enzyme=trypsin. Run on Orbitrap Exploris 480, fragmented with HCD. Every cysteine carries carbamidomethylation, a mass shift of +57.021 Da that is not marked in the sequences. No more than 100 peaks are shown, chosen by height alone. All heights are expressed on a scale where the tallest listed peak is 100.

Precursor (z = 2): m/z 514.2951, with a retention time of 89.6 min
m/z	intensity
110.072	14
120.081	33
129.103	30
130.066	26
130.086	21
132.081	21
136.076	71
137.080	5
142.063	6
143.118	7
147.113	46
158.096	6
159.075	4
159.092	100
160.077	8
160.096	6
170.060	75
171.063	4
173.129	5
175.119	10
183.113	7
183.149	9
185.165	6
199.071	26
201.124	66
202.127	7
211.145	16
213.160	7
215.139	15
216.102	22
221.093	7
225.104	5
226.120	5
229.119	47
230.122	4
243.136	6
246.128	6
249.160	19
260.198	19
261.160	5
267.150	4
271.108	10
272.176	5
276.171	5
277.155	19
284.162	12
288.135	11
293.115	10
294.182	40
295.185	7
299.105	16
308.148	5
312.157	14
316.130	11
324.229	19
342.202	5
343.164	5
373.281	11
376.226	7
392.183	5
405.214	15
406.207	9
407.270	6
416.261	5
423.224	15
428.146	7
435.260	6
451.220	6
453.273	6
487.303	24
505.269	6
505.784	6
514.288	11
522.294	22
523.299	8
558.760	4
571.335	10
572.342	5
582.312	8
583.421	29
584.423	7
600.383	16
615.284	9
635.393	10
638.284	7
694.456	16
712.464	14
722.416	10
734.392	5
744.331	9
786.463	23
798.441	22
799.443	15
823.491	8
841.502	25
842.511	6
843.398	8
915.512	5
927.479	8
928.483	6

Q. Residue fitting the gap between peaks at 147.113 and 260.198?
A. The spacing of 113.085 matches leucine or isoleucine (L/I), whose residue mass is 113.084.

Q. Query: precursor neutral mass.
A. Applying (m/z − 1.00728) × 2 yields 1026.576 Da.

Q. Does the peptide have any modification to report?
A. The answer is no.

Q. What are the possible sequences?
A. WEEPLLLK (very high, 99%)

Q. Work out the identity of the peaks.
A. y1-H2O = 129.103; y1-NH3 = 130.086; y1 = 147.113; immonium W = 159.092; immonium W isotope = 160.096; y2 = 260.198; a2 = 288.135; b2 = 316.130; PLL internal = 324.229; y3 = 373.281; EPLL internal = 453.273; p-NH3++ = 505.784; y5 = 583.421; y5 isotope = 584.423; y6-H2O = 694.456; y6 = 712.464; y7-H2O = 823.491; y7 = 841.502; y7 isotope = 842.511
Probably mixed in: LEWLAAAVR [z=2] - y1 = 175.119; b2 = 243.136; y4 = 416.261; y5 = 487.303; y6 = 600.383; y7 = 786.463; y8 = 915.512